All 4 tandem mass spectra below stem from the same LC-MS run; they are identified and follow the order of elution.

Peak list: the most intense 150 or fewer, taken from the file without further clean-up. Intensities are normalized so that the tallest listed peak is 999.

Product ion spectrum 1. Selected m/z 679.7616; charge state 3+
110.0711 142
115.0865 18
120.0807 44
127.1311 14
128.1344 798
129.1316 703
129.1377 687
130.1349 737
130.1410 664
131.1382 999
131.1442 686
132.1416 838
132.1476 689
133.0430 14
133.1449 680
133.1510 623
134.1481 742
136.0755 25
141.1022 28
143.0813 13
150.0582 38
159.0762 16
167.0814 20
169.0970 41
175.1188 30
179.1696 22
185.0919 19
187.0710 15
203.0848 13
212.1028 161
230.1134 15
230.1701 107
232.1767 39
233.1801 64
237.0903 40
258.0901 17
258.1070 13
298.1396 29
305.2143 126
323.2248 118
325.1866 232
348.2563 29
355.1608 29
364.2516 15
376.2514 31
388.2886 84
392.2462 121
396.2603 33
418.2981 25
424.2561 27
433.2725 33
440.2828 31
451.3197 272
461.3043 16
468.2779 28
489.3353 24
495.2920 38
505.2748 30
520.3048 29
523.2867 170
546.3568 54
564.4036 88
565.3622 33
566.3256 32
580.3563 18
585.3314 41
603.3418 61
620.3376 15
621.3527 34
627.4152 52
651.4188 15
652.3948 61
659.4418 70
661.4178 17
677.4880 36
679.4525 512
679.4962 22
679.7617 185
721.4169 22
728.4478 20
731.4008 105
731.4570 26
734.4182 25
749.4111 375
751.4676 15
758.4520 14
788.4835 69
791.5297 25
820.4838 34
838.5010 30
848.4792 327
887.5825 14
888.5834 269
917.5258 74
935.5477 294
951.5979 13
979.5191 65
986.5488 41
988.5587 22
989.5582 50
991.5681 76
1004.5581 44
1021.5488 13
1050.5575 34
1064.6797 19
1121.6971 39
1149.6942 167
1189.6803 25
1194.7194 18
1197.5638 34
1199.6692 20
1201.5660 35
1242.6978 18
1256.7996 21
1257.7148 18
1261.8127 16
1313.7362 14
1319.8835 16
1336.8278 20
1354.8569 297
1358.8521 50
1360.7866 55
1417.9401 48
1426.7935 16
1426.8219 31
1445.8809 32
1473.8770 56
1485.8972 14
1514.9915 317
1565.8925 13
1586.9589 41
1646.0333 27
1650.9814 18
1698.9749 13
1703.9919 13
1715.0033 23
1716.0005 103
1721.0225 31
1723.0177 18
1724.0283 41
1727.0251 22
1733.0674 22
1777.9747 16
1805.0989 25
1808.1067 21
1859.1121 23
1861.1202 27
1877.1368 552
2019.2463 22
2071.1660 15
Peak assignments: 451.3197 = y1 +K[+304.2071], 564.4036 = y2 +I, 677.4880 = y3 +I, 791.5297 = y4 +N, 888.5834 = y5 +P, 1417.9401 = y7 +PK[+304.2071], 1514.9915 = y8 +P, 1646.0333 = y9 +M, 392.2462 = b1 +[+304.2071]-S, 523.2867 = b2 +M, 620.3376 = b3 +P, 1149.6942 = b5 +PK[+304.2071], 1360.7866 = b7 +PN, 1473.8770 = b8 +I, 1586.9589 = b9 +I, 505.2748 = b2-18, 364.2516 = a1, 495.2920 = a2, 1121.6971 = a5, 1445.8809 = a8, 679.7617 = precursor(3+), 325.1866 = internal PNI, 627.4152 = internal PPK[+304.2071], 758.4520 = internal MPPK[+304.2071], 951.5979 = internal PPK[+304.2071]PNI, 305.2143 = intact tag, 127.1311 = reporter, 128.1344 = reporter, 129.1316 = reporter, 129.1377 = reporter, 130.1349 = reporter, 130.1410 = reporter, 131.1382 = reporter, 131.1442 = reporter, 132.1416 = reporter, 132.1476 = reporter, 133.1449 = reporter, 133.1510 = reporter, 134.1481 = reporter
Peptide: [+304.2071]-SMPPK[+304.2071]PNIIK[+304.2071]
ID confidence: confident
Competing matches: none

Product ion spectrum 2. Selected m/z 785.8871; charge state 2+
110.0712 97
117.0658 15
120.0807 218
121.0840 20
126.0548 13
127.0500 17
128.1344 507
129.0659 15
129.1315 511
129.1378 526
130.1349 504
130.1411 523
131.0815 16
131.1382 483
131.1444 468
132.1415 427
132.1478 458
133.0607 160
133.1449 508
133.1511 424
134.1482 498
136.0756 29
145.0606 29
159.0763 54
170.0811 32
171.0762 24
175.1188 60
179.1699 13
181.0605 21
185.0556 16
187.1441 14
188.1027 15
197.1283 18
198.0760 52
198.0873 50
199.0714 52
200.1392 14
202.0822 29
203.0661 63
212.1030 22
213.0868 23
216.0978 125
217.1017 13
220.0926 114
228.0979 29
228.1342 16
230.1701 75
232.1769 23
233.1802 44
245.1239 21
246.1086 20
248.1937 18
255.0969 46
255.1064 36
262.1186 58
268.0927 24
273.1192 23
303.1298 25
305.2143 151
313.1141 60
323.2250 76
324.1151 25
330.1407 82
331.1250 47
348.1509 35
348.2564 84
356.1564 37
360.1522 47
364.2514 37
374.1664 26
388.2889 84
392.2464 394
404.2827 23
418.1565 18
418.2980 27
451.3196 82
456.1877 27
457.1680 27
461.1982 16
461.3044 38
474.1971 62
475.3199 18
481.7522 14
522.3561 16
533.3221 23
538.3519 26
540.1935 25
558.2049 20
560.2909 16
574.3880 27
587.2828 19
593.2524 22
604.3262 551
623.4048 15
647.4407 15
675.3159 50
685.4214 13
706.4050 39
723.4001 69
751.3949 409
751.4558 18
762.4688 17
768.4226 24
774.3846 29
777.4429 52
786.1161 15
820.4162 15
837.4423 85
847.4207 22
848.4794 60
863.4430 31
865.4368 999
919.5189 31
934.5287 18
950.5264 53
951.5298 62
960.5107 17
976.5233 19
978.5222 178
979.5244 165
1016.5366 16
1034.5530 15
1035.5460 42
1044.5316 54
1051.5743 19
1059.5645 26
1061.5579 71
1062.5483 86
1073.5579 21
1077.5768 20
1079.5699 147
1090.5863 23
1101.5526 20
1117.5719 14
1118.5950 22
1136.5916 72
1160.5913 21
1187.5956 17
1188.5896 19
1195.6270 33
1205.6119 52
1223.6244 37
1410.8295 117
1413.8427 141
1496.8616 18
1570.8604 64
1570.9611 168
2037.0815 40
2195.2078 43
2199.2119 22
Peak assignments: 220.0926 = y2 +SN, 348.1509 = y3 +Q, 593.2524 = y6 +TGS, 392.2464 = b1 +[+304.2071]-S, 604.3262 = b3 +PD, 751.3949 = b4 +F, 865.4368 = b5 +N, 978.5222 = b6 +L, 1079.5699 = b7 +T, 1136.5916 = b8 +G, 1223.6244 = b9 +S, 202.0822 = y2-18, 203.0661 = y2-17, 330.1407 = y3-18, 331.1250 = y3-17, 418.1565 = y4-17, 474.1971 = y5-18, 847.4207 = b5-18, 960.5107 = b6-18, 1061.5579 = b7-18, 1062.5483 = b7-17, 1205.6119 = b9-18, 364.2514 = a1, 461.3044 = a2, 723.4001 = a4, 837.4423 = a5, 950.5264 = a6, 1051.5743 = a7, 1195.6270 = a9, 117.0658 = internal GS-28, 127.0500 = internal GS-18, 131.0815 = internal TG-28, 145.0606 = internal GS, 159.0763 = internal TG, 188.1027 = internal SQ-28, 198.0873 = internal SQ-18, 200.1392 = internal NL-28, 213.0868 = internal PD, 216.0978 = internal SQ, 228.0979 = internal TGS-18, 228.1342 = internal NL, 246.1086 = internal TGS, 255.1064 = internal GSQ-18, 262.1186 = internal FN, 273.1192 = internal GSQ, 303.1298 = internal SQS, 360.1522 = internal GSQS, 374.1664 = internal TGSQ, 587.2828 = internal PDFNL, 120.0807 = F immonium, 305.2143 = intact tag, 128.1344 = reporter, 129.1315 = reporter, 129.1378 = reporter, 130.1349 = reporter, 130.1411 = reporter, 131.1382 = reporter, 131.1444 = reporter, 132.1415 = reporter, 132.1478 = reporter, 133.1449 = reporter, 133.1511 = reporter, 134.1482 = reporter, 121.0840 = F immonium iso1, 217.1017 = internal SQ iso1, 951.5298 = a6 iso1, 979.5244 = b6 iso1
Peptide: [+304.2071]-SPDFNLTGSQSN
ID confidence: confident
Competing matches: none

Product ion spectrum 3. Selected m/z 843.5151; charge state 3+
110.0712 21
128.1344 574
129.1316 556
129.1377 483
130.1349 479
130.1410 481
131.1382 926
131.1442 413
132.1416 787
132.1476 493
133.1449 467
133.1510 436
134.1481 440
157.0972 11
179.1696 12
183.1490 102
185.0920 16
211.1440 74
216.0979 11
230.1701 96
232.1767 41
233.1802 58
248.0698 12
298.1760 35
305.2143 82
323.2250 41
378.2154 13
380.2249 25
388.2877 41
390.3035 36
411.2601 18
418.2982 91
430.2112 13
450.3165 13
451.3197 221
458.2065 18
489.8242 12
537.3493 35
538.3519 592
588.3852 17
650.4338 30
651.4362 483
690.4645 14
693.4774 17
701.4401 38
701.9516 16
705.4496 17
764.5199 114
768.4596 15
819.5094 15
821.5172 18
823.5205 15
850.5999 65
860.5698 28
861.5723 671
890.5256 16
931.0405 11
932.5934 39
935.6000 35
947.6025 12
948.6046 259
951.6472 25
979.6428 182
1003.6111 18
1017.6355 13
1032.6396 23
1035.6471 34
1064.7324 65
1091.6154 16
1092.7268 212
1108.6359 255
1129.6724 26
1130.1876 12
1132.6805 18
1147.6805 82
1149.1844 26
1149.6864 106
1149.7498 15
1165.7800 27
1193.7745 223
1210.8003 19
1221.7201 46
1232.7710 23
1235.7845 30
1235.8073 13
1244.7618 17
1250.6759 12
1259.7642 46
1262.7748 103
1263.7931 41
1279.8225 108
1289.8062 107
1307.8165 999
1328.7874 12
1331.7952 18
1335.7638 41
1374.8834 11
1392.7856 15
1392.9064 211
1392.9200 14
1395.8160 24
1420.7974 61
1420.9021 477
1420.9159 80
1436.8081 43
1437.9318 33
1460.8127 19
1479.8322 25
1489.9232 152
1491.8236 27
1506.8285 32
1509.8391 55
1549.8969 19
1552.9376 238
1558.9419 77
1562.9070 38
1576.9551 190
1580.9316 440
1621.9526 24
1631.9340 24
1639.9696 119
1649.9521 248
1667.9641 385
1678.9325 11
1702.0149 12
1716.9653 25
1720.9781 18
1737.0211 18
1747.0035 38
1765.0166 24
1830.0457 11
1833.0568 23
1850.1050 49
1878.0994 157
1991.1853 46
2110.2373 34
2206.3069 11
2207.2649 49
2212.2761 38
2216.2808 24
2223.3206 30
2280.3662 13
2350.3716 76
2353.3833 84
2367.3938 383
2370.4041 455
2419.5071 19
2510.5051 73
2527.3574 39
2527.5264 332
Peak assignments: 451.3197 = y1 +K[+304.2071], 538.3519 = y2 +S, 651.4362 = y3 +I, 764.5199 = y4 +I, 861.5723 = y5 +P, 948.6046 = y6 +S, 1108.6359 = y7 +C[+57.0215], 1221.7201 = y8 +I, 1335.7638 = y9 +N, 1436.8081 = y10 +T, 1549.8969 = y11 +L, 1678.9325 = y12 +E, 418.2982 = b1 +[+304.2071]-I, 850.5999 = b2 +K[+304.2071], 979.6428 = b3 +E, 1092.7268 = b4 +L, 1193.7745 = b5 +T, 1307.8165 = b6 +N, 1420.9021 = b7 +I, 1580.9316 = b8 +C[+57.0215], 1667.9641 = b9 +S, 1765.0166 = b10 +P, 1878.0994 = b11 +I, 1991.1853 = b12 +I, 1091.6154 = y7-17, 588.3852 = b5-18(2+), 1289.8062 = b6-18, 701.9516 = b7-18(2+), 1649.9521 = b9-18, 1747.0035 = b10-18, 931.0405 = b11-17(2+), 390.3035 = a1, 951.6472 = a3, 1064.7324 = a4, 1165.7800 = a5, 1279.8225 = a6, 1392.9064 = a7, 1552.9376 = a8, 1639.9696 = a9, 1737.0211 = a10, 1850.1050 = a11, 157.0972 = internal SP-28, 183.1490 = internal PI-28, 185.0920 = internal SP, 211.1440 = internal PI, 216.0979 = internal TN, 248.0698 = internal C[+57.0215]S, 298.1760 = internal SPI, 411.2601 = internal SPII, 458.2065 = internal IC[+57.0215]SP, 305.2143 = intact tag, 128.1344 = reporter, 129.1316 = reporter, 129.1377 = reporter, 130.1349 = reporter, 130.1410 = reporter, 131.1382 = reporter, 131.1442 = reporter, 132.1416 = reporter, 132.1476 = reporter, 133.1449 = reporter, 133.1510 = reporter, 134.1481 = reporter
Peptide: [+304.2071]-IK[+304.2071]ELTNIC[+57.0215]SPIISK[+304.2071]
ID confidence: confident
Competing matches: none

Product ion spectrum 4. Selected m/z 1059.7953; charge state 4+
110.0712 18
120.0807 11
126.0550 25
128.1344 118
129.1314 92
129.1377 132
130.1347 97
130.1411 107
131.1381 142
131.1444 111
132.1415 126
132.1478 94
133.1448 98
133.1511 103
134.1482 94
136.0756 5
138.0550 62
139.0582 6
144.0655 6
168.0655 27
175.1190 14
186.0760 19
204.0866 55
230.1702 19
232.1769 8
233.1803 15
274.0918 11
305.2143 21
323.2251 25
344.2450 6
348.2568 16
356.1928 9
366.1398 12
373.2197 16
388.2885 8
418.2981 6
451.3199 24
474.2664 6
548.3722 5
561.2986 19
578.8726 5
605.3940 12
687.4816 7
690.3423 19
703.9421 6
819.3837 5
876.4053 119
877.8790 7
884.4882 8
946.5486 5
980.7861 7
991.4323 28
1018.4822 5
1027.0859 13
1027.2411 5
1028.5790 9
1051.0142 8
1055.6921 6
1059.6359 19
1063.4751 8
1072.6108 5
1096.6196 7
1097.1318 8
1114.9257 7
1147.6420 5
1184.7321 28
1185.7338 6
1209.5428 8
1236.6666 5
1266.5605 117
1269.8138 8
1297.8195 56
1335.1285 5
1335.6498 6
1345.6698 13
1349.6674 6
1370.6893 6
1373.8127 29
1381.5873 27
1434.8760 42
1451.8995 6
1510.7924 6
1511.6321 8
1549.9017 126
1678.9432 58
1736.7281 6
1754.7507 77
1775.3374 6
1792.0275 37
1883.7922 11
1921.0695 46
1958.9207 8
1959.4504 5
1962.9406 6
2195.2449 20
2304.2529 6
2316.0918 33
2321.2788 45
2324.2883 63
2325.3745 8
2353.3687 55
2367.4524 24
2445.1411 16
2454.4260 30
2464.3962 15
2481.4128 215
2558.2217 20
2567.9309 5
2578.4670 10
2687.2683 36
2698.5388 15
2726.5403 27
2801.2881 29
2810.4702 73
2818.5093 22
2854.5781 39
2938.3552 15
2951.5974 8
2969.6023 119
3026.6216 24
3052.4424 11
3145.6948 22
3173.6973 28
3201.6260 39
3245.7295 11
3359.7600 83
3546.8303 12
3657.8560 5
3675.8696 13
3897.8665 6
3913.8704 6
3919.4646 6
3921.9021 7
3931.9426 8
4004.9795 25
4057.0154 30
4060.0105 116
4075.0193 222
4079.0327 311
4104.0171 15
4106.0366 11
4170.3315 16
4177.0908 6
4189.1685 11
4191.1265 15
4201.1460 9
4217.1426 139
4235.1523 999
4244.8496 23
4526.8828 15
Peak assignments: 175.1190 = y1 +R, 373.2197 = y3 +PT, 474.2664 = y4 +T, 561.2986 = y5 +S, 690.3423 = y6 +E, 819.3837 = y7 +E, 876.4053 = y8 +G, 991.4323 = y9 +N[+0.9840], 1209.5428 = y11 +FA, 1266.5605 = y12 +G, 1381.5873 = y13 +D, 1754.7507 = y16 +PFE, 877.8790 = y16(2+), 1883.7922 = y17 +E, 2316.0918 = y18 +K[+304.2071], 2445.1411 = y19 +E, 2558.2217 = y20 +L, 2687.2683 = y21 +E, 3052.4424 = y24 +LHD, 1775.3374 = y29(2+), 418.2981 = b1 +[+304.2071]-L, 687.4816 = b3 +LR, 344.2450 = b3(2+), 1055.6921 = b7, 1184.7321 = b8 +E, 1297.8195 = b9 +L, 1434.8760 = b10 +H, 1549.9017 = b11 +D, 1678.9432 = b12 +E, 1792.0275 = b13 +L, 1921.0695 = b14 +E, 2353.3687 = b15 +K[+304.2071], 2726.5403 = b18 +EPF, 3245.7295 = b23, 3546.8303 = b26 +N[+0.9840]GE, 3675.8696 = b27 +E, 356.1928 = y3-17, 1736.7281 = y16-18, 1335.1285 = y21-18(2+), 2464.3962 = b16-18, 3657.8560 = b27-18, 1269.8138 = a9, 2325.3745 = a15, 2698.5388 = a18, 110.0712 = H immonium, 120.0807 = F immonium, 305.2143 = intact tag, 128.1344 = reporter, 129.1314 = reporter, 129.1377 = reporter, 130.1347 = reporter, 130.1411 = reporter, 131.1381 = reporter, 131.1444 = reporter, 132.1415 = reporter, 132.1478 = reporter, 133.1448 = reporter, 133.1511 = reporter, 134.1482 = reporter, 1185.7338 = b8 iso1
Peptide: [+304.2071]-LLRPSLAELHDELEK[+304.2071]EPFEDGFAN[+0.9840]GEESTPTR
ID confidence: confident
Competing matches: none

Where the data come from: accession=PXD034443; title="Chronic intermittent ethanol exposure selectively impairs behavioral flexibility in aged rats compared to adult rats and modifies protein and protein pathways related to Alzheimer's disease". Derived from Rattus norvegicus. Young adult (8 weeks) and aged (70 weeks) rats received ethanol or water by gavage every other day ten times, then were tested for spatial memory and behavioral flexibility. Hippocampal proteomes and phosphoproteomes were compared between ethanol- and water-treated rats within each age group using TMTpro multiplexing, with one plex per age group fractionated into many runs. Sample details: material: hippocampus; time: aged (70 weeks old at start); tmt mix: ethanol gavage and water gavage rats; fraction: 21. Peptides were produced with trypsin as the protease. Source instrument: Q Exactive HF.